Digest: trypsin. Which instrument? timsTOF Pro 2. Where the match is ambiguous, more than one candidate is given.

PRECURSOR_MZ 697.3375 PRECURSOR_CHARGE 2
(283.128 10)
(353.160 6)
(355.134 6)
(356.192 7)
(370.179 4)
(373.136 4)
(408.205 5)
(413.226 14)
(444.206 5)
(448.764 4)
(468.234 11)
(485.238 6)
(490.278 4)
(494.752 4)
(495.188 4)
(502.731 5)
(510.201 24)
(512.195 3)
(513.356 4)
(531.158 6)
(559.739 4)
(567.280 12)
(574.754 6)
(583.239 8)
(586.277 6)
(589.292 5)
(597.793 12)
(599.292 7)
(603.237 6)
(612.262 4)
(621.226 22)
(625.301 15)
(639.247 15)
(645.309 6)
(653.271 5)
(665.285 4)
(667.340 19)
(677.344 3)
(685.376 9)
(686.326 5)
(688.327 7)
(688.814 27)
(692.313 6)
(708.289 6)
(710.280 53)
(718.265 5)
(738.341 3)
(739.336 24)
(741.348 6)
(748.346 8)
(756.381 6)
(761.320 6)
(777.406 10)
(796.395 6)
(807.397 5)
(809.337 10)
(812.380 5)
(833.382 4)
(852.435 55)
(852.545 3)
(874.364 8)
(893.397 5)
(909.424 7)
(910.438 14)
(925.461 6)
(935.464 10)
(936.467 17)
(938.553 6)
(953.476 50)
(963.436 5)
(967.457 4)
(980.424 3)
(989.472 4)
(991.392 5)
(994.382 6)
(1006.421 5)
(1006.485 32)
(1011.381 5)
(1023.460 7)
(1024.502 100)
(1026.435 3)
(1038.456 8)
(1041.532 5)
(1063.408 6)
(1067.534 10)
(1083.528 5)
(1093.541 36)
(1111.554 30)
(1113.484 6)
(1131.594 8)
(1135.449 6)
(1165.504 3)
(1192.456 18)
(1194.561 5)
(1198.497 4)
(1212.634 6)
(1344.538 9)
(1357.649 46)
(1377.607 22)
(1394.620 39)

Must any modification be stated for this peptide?
None to report.

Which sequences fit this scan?
RAQGPDGGLTASTY - very high, 99%

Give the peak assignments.
* 283.128 = y2
* 1038.456 = y11
* 413.226 = b4
* 625.301 = b6
* 739.336 = b8
* 370.179 = b8²⁺
* 852.435 = b9
* 953.476 = b10
* 1024.502 = b11
* 1111.554 = b12
* 963.436 = y10-H2O
* 935.464 = b10-H2O
* 936.467 = b10-NH3
* 468.234 = b10-H2O²⁺
* 1093.541 = b12-H2O
* 597.793 = b13-H2O²⁺
* 688.327 = parent-H2O²⁺
* 688.814 = parent-NH3²⁺

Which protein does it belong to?
Nicotinate phosphoribosyltransferase (NAPRT, Q6XQN6), residues 172 to 185.

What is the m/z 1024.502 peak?
m/z 1024.502 is b11: the first 11 residues (RAQGPDGGLTA), charge 1+.

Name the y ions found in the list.
y2 and y11.